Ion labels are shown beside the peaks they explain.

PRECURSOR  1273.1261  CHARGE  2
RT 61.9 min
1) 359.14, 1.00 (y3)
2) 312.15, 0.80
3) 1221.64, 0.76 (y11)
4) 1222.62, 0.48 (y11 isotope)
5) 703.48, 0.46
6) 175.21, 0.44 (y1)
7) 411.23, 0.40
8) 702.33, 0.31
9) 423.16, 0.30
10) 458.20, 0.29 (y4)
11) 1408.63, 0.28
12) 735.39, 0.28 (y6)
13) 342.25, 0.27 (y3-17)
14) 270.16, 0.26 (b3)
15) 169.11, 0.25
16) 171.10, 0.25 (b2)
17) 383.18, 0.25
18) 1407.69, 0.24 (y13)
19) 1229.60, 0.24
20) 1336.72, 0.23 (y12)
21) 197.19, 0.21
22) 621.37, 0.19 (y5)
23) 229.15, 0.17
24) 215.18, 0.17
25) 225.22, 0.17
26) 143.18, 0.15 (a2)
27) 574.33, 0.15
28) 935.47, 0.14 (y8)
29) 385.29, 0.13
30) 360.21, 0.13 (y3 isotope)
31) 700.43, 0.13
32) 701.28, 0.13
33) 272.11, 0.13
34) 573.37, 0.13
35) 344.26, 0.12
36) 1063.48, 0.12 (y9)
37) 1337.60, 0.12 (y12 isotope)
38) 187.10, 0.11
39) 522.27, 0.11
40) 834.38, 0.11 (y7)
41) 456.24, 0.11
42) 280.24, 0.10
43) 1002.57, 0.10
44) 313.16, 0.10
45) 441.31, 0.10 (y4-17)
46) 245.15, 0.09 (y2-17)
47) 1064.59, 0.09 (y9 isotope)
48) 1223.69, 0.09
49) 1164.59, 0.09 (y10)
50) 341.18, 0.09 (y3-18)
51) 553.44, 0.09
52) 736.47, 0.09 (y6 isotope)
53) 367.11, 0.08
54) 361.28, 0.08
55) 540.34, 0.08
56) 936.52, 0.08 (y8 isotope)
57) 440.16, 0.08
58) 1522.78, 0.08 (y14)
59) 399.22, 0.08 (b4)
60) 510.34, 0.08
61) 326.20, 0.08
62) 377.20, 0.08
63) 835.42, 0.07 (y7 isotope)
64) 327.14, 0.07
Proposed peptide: GLVEPVDVVDN(deam)ADGTQTVNYVPSR
Posterior probability: 0.85
Explained intensity: 50%
Bond coverage: 16 of 23
Measured neutral mass: 2544.238 Da
Order not shown by the fragments: G1-L2, P5-D10, P22-S23

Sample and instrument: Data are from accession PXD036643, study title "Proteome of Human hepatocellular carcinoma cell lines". The sample derives from Homo sapiens. Experimental condition: run type: fraction series; strain: HCCLM3; material: cultured cells; health: hepatocellular carcinoma; medium: DMEM with 10% fetal bovine serum; extract: whole-cell lysate tryptic peptides, high-pH reversed-phase fractionated; fraction: 3. The protease used was trypsin. Fragmentation was carried out by HCD, with Q Exactive HF as the instrument. The fragment scans are low resolution (about ±0.5 m/z).